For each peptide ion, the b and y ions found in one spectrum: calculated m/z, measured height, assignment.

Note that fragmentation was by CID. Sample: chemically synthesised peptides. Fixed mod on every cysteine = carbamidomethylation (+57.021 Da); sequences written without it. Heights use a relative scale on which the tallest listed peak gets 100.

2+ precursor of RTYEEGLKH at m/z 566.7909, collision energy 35
284.1717 2 y2
292.1635 1 y5(2+)
397.2558 1 y3
421.2194 1 b3
438.2165 1 y7(2+)
454.2773 5 y4
488.7404 4 y8(2+)
550.2620 9 b4
583.3198 2 y5
679.3046 7 b5
712.3624 1 y6
736.3260 3 b6
849.4101 19 b7
875.4258 1 y7
976.4734 6 y8
977.5051 100 b8

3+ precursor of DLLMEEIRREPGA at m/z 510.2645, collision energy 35
229.1183 18 b2
244.1292 1 y3
265.1401 1 y5(2+)
342.2024 8 b3
343.1906 2 y6(2+)
373.1718 1 y4
399.7327 3 y7(2+)
464.2540 2 y8(2+)
473.2428 2 b4
500.7602 4 b8(2+)
528.7753 10 y9(2+)
529.2729 8 y5
594.2955 51 y10(2+)
602.2854 1 b5
650.8375 100 y11(2+)
685.3740 1 y6
707.3796 1 y12(2+)
720.3692 1 b12(2+)
731.3280 1 b6
798.4581 1 y7
844.4121 1 b7
1056.5432 1 y9

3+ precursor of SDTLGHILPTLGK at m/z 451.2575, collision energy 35
147.1128 1 y1
159.1128 1 y3(2+)
203.0663 24 b2
204.1343 2 y2
258.1630 10 y5(2+)
304.1139 5 b3
306.1428 1 b6(2+)
314.7050 2 y6(2+)
317.2183 2 y3
362.6848 1 b7(2+)
371.2471 4 y7(2+)
417.1980 3 b4
418.2660 2 y4
419.2269 20 b8(2+)
439.7766 40 y8(2+)
467.7533 1 b9(2+)
468.2873 48 y9(2+)
474.2195 1 b5
515.3188 49 y5
524.8293 36 y10(2+)
574.8192 1 b11(2+)
575.3531 100 y11(2+)
603.3299 1 b12(2+)
611.2784 1 b6
628.4028 6 y6
632.8666 9 y12(2+)
724.3624 2 b7
741.4869 2 y7
837.4465 2 b8
878.5458 1 y8
935.5673 1 y9
1048.6514 1 y10

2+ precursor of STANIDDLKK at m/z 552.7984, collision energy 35
189.0870 11 b2
260.1241 2 b3
275.2078 5 y2
366.2185 1 y6(2+)
374.1670 10 b4
388.2918 17 y3
423.2400 7 y7(2+)
458.7585 100 y8(2+)
487.2511 15 b5
503.3188 28 y4
509.2824 17 y9(2+)
602.2780 8 b6
618.3457 59 y5
717.3050 12 b7
731.4298 33 y6
830.3890 6 b8
845.4727 38 y7
916.5098 44 y8
958.4840 4 b9
1017.5575 1 y9

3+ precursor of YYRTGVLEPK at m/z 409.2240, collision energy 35
122.5864 1 y2(2+)
147.1128 4 y1
187.1077 1 y3(2+)
242.1212 1 b3(2+)
243.6497 10 y4(2+)
244.1656 42 y2
293.1840 4 y5(2+)
321.1557 3 b5(2+)
321.6947 3 y6(2+)
327.1339 5 b2
370.6899 12 b6(2+)
372.2185 2 y7(2+)
373.2082 5 y3
427.2320 4 b7(2+)
450.2691 57 y8(2+)
483.2350 7 b3
486.2922 44 y4
491.7533 17 b8(2+)
531.8007 100 y9(2+)
540.2797 2 b9(2+)
584.2827 2 b4
585.3607 4 y5
641.3042 5 b5
642.3821 4 y6
740.3726 9 b6
743.4298 1 y7
853.4567 3 b7
899.5309 1 y8
982.4993 1 b8

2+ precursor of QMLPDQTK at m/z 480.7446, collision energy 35
147.1128 1 y1
246.1266 1 y4(2+)
248.1605 4 y2
260.1064 7 b2
294.6530 21 y5(2+)
351.1951 15 y6(2+)
373.1904 8 b3
376.2191 3 y3
416.7153 1 y7(2+)
470.2432 1 b4
491.2460 5 y4
585.2701 2 b5
588.2988 100 y5
701.3828 14 y6
713.3287 1 b6
814.3763 4 b7
832.4233 2 y7

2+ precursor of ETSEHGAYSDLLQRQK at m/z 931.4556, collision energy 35
318.1296 1 b3
431.2725 10 y3
438.1801 1 b8(2+)
447.1722 3 b4
481.6961 1 b9(2+)
494.2827 4 y8(2+)
539.2096 6 b10(2+)
559.3311 15 y4
584.2311 8 b5
595.7516 1 b11(2+)
611.3329 4 y10(2+)
641.2526 7 b6
652.2937 1 b12(2+)
672.4152 19 y5
708.3731 58 y12(2+)
712.2897 16 b7
716.3230 2 b13(2+)
772.8944 9 y13(2+)
785.4992 100 y6
794.3735 19 b14(2+)
816.4105 26 y14(2+)
858.4028 74 b15(2+)
866.9343 35 y15(2+)
875.3530 21 b8
900.5261 47 y7
962.3850 4 b9
987.5582 22 y8
1077.4120 38 b10
1150.6215 35 y9
1190.4960 6 b11
1221.6586 11 y10
1278.6801 60 y11
1303.5801 13 b12
1415.7390 6 y12
1431.6387 8 b13
1544.7816 1 y13
1587.7397 5 b14
1631.8136 1 y14
1715.7983 1 b15
1732.8613 1 y15

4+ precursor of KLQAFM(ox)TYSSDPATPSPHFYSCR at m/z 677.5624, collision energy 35
221.1446 1 b4(2+)
242.1863 1 b2
290.4623 2 y6(3+)
293.1261 1 y4(2+)
335.1496 1 y2
368.1965 2 b6(2+)
370.2449 3 b3
384.1748 1 y9(3+)
418.7204 3 b7(2+)
422.1816 2 y3
441.2820 3 b4
441.5364 3 y11(3+)
473.8873 57 y12(3+)
500.2520 10 b8(2+)
512.2296 8 y13(3+)
527.2322 2 y8(2+)
541.2403 3 y14(3+)
543.7681 8 b9(2+)
570.2510 12 y15(3+)
575.7585 13 y9(2+)
585.2449 4 y4
587.2841 6 b10(2+)
588.3504 6 b5
626.2824 13 y10(2+)
644.7975 65 b11(2+)
659.3121 42 b18(3+)
661.8010 7 y11(2+)
693.3239 1 b12(2+)
707.2998 3 y18(3+)
708.3350 2 b19(3+)
710.3273 100 y12(2+)
728.8425 2 b13(2+)
732.3134 1 y5
735.3858 3 b6
756.3226 3 y19(3+)
762.6894 1 b20(3+)
767.8408 17 y13(2+)
779.3663 5 b14(2+)
780.0016 5 y20(3+)
791.7001 1 b21(3+)
811.3568 20 y14(2+)
822.6878 1 y21(3+)
827.8927 3 b15(2+)
836.4335 11 b7
854.8729 39 y15(2+)
860.3825 6 y22(3+)
869.3723 2 y6
871.4087 1 b16(2+)
919.9351 1 b17(2+)
936.4045 4 y16(2+)
966.4250 3 y7
986.9283 3 y17(2+)
988.4645 1 b18(2+)
999.4968 5 b8
1053.4570 1 y8
1060.4460 1 y18(2+)
1061.9988 1 b19(2+)
1086.5288 1 b9
1133.9802 1 y19(2+)
1143.5304 1 b20(2+)
1150.5099 1 y9
1169.4988 2 y20(2+)
1173.5609 1 b10
1187.0464 1 b21(2+)
1251.5575 1 y10
1288.5878 6 b11
1557.7253 1 b14

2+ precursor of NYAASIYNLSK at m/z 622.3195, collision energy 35
234.1448 7 y2
278.1135 39 b2
347.2289 6 y3
349.1506 35 b3
369.2133 1 y6(2+)
412.7292 1 y7(2+)
420.1878 18 b4
448.2478 1 y8(2+)
461.2718 13 y4
483.7664 3 y9(2+)
507.2198 13 b5
565.2980 9 y10(2+)
620.3038 1 b6
624.3351 1 y5
737.4192 34 y6
783.3672 4 b7
824.4512 58 y7
895.4883 63 y8
897.4101 3 b8
966.5255 100 y9
1010.4942 6 b9
1097.5262 4 b10
1129.5887 1 y10

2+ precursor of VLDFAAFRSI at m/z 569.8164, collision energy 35
213.1598 18 b2
219.1339 29 y2
297.1739 1 y5(2+)
328.1867 28 b3
375.2350 38 y3
406.2267 1 y7(2+)
460.7531 33 b8(2+)
463.7402 6 y8(2+)
475.2551 20 b4
504.2691 29 b9(2+)
520.2822 6 y9(2+)
522.3035 73 y4
546.2922 62 b5
593.3406 100 y5
617.3293 40 b6
664.3777 63 y6
764.3978 27 b7
811.4461 37 y7
920.4988 89 b8
926.4730 99 y8
1007.5309 9 b9
1039.5571 3 y9